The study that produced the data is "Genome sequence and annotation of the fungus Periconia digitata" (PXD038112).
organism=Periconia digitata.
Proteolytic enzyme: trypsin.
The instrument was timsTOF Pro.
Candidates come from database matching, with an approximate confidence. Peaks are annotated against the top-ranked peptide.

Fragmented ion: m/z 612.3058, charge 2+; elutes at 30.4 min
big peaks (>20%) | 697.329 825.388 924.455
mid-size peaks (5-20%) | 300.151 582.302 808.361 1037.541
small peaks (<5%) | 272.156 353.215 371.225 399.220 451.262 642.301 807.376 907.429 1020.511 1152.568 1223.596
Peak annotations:
451.262	y3
582.302	y4
697.329	y5
825.388	y6
924.455	y7
1037.541	y8
1152.568	y9
300.151	b3
399.220	b4
642.301	b6
807.376	y6-18
808.361	y6-17
907.429	y7-17
1020.511	y8-17
272.156	a3
371.225	a4
1223.596	p
Sequence: ADLVQDMYLR
Probability correct: 99%
PTMs: none
Molecular formula: C53H86N14O17S
Calculated mass: 1222.6016 Da
Share of listed intensity explained: 99%
Backbone bonds with an ion: 7 of 9
Protein match: Uncharacterized protein (PDIGIT_LOCUS13216, A0A9W4UTH9)
Location: 38-47
Organism: Periconia digitata
Peptide ends: one end was not made by the enzyme